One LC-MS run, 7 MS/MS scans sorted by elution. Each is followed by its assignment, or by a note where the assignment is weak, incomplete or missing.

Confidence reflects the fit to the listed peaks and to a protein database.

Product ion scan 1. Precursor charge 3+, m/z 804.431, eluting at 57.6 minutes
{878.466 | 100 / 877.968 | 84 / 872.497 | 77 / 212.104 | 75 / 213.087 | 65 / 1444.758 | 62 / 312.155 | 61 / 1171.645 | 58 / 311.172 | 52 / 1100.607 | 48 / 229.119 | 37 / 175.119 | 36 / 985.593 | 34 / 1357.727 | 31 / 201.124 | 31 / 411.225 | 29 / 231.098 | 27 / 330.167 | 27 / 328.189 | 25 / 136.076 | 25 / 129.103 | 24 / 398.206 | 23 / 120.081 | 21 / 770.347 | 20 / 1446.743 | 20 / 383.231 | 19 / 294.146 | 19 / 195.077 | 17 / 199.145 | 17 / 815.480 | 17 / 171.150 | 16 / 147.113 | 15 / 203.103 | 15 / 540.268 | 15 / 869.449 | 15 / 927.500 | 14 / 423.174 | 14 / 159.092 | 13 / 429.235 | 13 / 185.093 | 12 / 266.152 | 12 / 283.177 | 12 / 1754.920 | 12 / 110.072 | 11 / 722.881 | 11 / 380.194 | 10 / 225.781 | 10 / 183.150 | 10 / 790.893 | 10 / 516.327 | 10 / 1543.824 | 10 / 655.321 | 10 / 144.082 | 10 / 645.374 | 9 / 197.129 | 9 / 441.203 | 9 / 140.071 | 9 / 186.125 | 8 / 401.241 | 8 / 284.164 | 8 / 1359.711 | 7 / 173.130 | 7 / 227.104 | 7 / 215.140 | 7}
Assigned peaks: 175.119 = y1 +R, 516.327 = y4 +NVK, 645.374 = y5 +E, 815.480 = y7 +GL, 872.497 = y8 +G, 1100.607 = y10 +DI, 1171.645 = y11 +A, 1357.727 = y12 +W, 1444.758 = y13 +S, 722.881 = y13^2, 1543.824 = y14 +V, 1754.920 = y16 +PN, 877.968 = y16^2, 927.500 = y17^2 +V, 231.098 = b2 +ET, 330.167 = b3 +V, 429.235 = b4 +V, 869.449 = y16-17^2, 213.087 = b2-18, 312.155 = b3-18, 411.225 = b4-18, 540.268 = b5-18, 203.103 = a2, 401.241 = a4, 171.150 = int VV-28, 173.130 = int TV-28, 197.129 = int VP, 199.145 = int VV, 201.124 = int TV, 212.104 = int PN, 229.119 = int VE, 311.172 = int VPN, 328.189 = int VVE, 398.206 = int PNVS, 655.321 = int PNVSWA, 159.092 = imm. W, 878.466 = y16^2 isotope
Possible identities:
1. ETVVEVPNVSWADIGGLENVKR [highly likely]

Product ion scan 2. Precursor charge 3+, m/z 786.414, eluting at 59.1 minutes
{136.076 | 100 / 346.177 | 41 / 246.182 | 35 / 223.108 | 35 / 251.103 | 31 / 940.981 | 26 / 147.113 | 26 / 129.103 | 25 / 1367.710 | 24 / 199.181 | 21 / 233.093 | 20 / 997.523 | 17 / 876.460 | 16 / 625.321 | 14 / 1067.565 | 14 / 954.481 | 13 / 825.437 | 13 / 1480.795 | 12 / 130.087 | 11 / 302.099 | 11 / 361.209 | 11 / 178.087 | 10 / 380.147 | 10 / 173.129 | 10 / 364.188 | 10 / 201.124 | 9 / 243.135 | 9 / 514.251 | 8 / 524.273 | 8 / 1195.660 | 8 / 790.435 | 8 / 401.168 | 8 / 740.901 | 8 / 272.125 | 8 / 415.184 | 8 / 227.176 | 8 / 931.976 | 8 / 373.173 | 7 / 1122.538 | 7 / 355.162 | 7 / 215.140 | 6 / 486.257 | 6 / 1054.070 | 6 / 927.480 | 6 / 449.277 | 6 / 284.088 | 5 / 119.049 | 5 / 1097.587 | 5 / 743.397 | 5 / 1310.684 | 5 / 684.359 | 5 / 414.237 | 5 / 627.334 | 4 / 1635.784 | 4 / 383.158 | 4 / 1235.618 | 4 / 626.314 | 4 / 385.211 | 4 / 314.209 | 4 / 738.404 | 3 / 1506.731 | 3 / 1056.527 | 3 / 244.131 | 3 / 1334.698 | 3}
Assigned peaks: 147.113 = y1 +K, 246.182 = y2 +V, 361.209 = y3 +D, 524.273 = y4 +Y, 625.321 = y5 +T, 738.404 = y6 +I, 825.437 = y7 +S, 954.481 = y8 +E, 1067.565 = y9 +L, 1195.660 = y10 +K, 1310.684 = y11 +D, 1367.710 = y12 +G, 684.359 = y12^2, 1480.795 = y13 +L, 740.901 = y13^2, 790.435 = y14^2 +V, 876.460 = y16^2 +GD, 940.981 = y17^2 +E, 997.523 = y18^2 +I, 1054.070 = y19^2 +L, 1097.587 = y20^2 +S, 251.103 = b2 +YS, 364.188 = b3 +L, 1056.527 = b19^2, 129.103 = y1-18, 130.087 = y1-17, 931.976 = y17-18^2, 233.093 = b2-18, 346.177 = b3-18, 223.108 = a2, 173.129 = int SL-28, 199.181 = int LI-28, 201.124 = int SL, 215.140 = int IT, 227.176 = int LI, 243.135 = int IE, 244.131 = int DK, 272.125 = int GDV, 284.088 = int EGD-18, 302.099 = int EGD, 314.209 = int SLI, 380.147 = int TYD, 385.211 = int GDVL, 401.168 = int EGDV, 414.237 = int LGDK, 415.184 = int IEGD, 486.257 = int DKLE, 136.076 = imm. Y
Possible identities:
1. YSLIEGDVLGDKLESITYDVK [highly likely]

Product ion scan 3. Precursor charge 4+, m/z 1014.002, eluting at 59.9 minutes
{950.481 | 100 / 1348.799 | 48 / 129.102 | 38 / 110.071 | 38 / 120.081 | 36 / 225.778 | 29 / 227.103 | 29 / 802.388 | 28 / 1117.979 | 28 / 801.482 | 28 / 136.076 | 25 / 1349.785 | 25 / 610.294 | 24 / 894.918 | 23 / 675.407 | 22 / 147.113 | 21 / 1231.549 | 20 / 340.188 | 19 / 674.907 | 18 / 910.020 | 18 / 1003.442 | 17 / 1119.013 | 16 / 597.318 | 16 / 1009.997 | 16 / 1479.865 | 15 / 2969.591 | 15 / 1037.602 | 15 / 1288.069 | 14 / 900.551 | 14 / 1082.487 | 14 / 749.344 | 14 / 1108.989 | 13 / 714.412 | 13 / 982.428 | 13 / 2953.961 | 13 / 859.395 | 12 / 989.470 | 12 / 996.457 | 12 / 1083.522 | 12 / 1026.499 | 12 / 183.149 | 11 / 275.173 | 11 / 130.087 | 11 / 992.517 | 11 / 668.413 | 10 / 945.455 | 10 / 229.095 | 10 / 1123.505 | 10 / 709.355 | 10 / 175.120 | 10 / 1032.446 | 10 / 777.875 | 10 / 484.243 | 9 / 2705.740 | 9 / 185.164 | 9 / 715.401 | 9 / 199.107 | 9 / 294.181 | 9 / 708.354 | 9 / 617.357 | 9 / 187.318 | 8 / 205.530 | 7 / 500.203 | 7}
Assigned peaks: 147.113 = y1 +K, 275.173 = y3 +GA, 617.357 = y6 +TQL, 801.482 = y8 +LA, 900.551 = y9 +V, 1037.602 = y10 +H, 1348.799 = y13 +PLT, 674.907 = y13^2, 1479.865 = y14 +M, 910.020 = y17^2 +PEL, 484.243 = b4, 597.318 = b5 +I, 610.294 = b12^2, 749.344 = b14^2 +MF, 859.395 = b16^2 +GY, 894.918 = b17^2 +A, 1117.979 = b21^2, 129.102 = y1-18, 130.087 = y1-17, 708.354 = b7-17, 1108.989 = b21-18^2, 199.107 = int TP, 227.103 = int PE, 340.188 = int PEL, 110.071 = imm. H, 120.081 = imm. F, 136.076 = imm. Y, 675.407 = y13^2 isotope
Possible identities:
1. KPEEIGAGDQGHMFGYATDETPELMPLTHVLATQLGAK [highly likely]

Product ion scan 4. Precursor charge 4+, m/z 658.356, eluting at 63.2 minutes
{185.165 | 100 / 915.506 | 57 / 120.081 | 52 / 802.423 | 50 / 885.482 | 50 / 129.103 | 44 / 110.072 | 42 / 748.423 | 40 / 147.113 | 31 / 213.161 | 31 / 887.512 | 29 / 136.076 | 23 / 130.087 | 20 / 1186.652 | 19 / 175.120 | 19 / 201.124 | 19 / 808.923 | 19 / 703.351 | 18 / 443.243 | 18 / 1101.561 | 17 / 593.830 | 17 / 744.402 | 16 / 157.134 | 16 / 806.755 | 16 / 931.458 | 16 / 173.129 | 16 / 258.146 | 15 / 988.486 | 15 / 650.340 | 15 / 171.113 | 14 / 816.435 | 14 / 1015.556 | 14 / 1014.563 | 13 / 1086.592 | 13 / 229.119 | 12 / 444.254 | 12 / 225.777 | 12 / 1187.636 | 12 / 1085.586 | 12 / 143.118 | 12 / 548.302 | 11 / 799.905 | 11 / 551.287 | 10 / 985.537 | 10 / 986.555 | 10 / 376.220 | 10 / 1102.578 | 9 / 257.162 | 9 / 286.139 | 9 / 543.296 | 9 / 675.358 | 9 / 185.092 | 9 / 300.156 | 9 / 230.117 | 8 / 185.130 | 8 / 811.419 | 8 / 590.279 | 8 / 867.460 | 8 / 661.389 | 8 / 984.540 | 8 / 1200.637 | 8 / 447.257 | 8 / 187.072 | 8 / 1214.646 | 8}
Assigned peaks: 147.113 = y1 +K, 376.220 = y3 +TQ, 447.257 = y4 +A, 548.302 = y5 +T, 661.389 = y6 +L, 748.423 = y7 +S, 885.482 = y8 +H, 443.243 = y8^2, 984.540 = y9 +V, 1085.586 = y10 +T, 543.296 = y10^2, 1186.652 = y11 +T, 593.830 = y11^2, 744.402 = y14^2 +GLM, 808.923 = y15^2 +E, 806.755 = y22^3, 213.161 = b2 +VI, 802.423 = b7, 915.506 = b8 +I, 1014.563 = b9 +V, 1200.637 = b11 +EG, 129.103 = y1-18, 130.087 = y1-17, 257.162 = y2-18, 258.146 = y2-17, 867.460 = y8-18, 650.340 = y12-18^2, 799.905 = y15-18^2, 1086.592 = y20-17^2, 185.165 = a2, 887.512 = a8, 143.118 = int GI-28, 171.113 = int GI, 173.129 = int TV-28, 187.072 = int EG, 201.124 = int TV, 229.119 = int VE, 286.139 = int VEG, 300.156 = int EGL, 110.072 = imm. H, 120.081 = imm. F, 985.537 = y9 isotope
Possible identities:
1. VINDRFGIVEGLMTTVHSLTATQK [about even]
2. VINDRFGIVEGLMTTVHSITATQK [about even]
The sequence fits with Ile and with Leu.

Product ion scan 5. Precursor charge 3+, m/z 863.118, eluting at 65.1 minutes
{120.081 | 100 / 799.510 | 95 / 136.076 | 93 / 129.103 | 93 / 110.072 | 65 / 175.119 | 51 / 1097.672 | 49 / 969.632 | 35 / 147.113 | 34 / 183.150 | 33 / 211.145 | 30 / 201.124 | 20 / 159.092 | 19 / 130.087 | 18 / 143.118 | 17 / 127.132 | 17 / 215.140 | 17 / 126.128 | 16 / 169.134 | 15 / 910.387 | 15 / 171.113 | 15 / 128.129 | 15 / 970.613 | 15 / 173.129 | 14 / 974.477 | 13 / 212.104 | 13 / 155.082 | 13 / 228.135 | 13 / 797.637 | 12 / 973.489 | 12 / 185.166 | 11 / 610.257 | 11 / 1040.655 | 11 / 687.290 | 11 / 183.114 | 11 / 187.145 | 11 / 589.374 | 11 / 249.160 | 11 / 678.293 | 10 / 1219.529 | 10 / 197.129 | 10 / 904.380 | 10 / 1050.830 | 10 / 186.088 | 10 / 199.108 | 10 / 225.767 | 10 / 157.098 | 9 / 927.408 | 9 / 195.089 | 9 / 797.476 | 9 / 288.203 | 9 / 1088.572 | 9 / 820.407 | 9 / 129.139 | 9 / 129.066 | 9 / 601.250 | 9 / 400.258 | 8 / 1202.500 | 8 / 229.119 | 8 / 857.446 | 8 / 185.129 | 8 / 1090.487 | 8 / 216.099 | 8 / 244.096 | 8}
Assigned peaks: 175.119 = y1 +R, 288.203 = y2 +L, 589.374 = y5 +IST, 799.510 = y7 +PI, 400.258 = y7^2, 969.632 = y9 +GL, 1040.655 = y10 +A, 1097.672 = y11 +G, 216.099 = b2 +QS, 927.408 = b7, 1090.487 = b8 +Y, 1219.529 = b9 +E, 610.257 = b9^2, 910.387 = b7-17, 1202.500 = b9-17, 601.250 = b9-18^2, 687.290 = b11-18^2, 857.446 = parent-17^3, 129.066 = int GA, 129.103 = int VG-28, 143.118 = int GL-28, 157.098 = int VG, 171.113 = int GL, 173.129 = int TV-28, 183.114 = int TV-18, 183.150 = int LP-28, 186.088 = int GAG, 187.145 = int TL-28, 197.129 = int TL-18, 201.124 = int TV, 211.145 = int LP, 215.140 = int TL, 228.135 = int VGA, 110.072 = imm. H, 120.081 = imm. F, 136.076 = imm. Y
Possible identities:
1. QSYTHYFYEATVGAGLPIISTLR [highly likely]

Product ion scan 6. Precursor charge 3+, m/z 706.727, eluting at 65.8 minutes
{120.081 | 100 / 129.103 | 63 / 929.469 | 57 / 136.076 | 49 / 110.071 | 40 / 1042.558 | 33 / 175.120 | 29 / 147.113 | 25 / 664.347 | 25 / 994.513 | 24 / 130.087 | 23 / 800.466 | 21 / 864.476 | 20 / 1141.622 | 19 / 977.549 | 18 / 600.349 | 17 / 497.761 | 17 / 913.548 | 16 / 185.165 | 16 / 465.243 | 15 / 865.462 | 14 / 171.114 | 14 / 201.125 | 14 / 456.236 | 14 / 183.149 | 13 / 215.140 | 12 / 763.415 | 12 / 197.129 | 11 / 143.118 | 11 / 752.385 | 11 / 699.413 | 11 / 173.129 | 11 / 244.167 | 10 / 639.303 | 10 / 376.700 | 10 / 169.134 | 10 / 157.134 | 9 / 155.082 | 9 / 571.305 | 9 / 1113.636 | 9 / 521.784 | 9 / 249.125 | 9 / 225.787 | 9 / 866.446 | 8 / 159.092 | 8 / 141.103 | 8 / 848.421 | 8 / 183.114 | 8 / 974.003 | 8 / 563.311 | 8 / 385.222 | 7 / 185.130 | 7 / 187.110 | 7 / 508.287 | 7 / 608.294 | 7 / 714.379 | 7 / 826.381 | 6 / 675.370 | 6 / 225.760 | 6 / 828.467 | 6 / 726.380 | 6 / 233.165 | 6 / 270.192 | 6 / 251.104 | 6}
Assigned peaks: 175.120 = y1 +R, 664.347 = y5, 763.415 = y6 +V, 864.476 = y7 +T, 977.549 = y8 +L, 270.192 = b2 +LR, 385.222 = b3 +D, 929.469 = b9, 465.243 = b9^2, 1042.558 = b10 +L, 521.784 = b10^2, 1141.622 = b11 +V, 600.349 = y5-64, 699.413 = y6-64, 800.466 = y7-64, 913.548 = y8-64, 456.236 = b9-18^2, 1113.636 = a11
Possible identities:
1. LRDGVTATDLVLTVTQM(ox)LR [almost certain]

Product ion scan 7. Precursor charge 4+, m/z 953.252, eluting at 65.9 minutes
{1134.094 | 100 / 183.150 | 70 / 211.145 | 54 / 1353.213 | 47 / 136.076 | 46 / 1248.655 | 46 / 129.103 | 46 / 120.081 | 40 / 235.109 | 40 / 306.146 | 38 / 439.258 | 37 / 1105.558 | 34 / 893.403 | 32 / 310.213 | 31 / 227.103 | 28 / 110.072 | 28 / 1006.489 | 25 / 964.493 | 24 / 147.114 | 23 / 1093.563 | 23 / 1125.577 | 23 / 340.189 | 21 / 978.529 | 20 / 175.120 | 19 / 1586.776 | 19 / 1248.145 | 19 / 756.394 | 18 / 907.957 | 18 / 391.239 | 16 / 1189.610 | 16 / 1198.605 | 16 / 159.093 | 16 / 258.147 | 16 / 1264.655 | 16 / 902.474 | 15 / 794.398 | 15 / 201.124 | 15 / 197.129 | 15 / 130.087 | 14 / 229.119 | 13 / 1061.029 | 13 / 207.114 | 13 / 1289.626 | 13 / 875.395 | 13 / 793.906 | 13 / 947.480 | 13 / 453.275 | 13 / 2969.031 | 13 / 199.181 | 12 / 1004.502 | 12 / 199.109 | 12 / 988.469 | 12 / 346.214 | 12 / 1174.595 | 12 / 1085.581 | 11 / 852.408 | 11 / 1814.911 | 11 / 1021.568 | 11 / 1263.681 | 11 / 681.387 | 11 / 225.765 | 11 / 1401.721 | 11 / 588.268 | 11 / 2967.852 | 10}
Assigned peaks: 147.114 = y1 +K, 346.214 = y3 +AQ, 978.529 = y8, 1093.563 = y9 +D, 1263.681 = y11 +GI, 1586.776 = y14 +GEH, 793.906 = y14^2, 1814.911 = y16 +LD, 907.957 = y16^2, 964.493 = y17^2 +L, 1085.581 = y19^2 +EI, 1134.094 = y20^2 +P, 756.394 = y20^3, 1198.605 = y21^2 +E, 1248.145 = y22^2 +V, 1353.213 = y24^2 +PI, 902.474 = y24^3, 235.109 = b2 +YA, 306.146 = b3 +A, 893.403 = b9, 1006.489 = b10 +L, 1105.558 = b11 +V, 129.103 = y1-18, 130.087 = y1-17, 258.147 = y2-17, 1189.610 = y10-17, 1125.577 = y20-17^2, 875.395 = b9-18, 988.469 = b10-18, 207.114 = a2, 183.150 = int PI-28, 197.129 = int VP, 199.109 = int EP-28, 201.124 = int IS, 211.145 = int PI, 227.103 = int EP, 229.119 = int VE, 310.213 = int LVP, 340.189 = int PEI, 439.258 = int PIVE, 453.275 = int PEIL, 681.387 = int PEILLD, 110.072 = imm. H, 120.081 = imm. F, 136.076 = imm. Y, 1248.655 = y22^2 isotope
Possible identities:
1. YAAISQDSGLVPIVEPEILLDGEHGIDRTFEVAQK [highly likely]

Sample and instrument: Proteolysis was carried out with trypsin. Fragmented using HCD.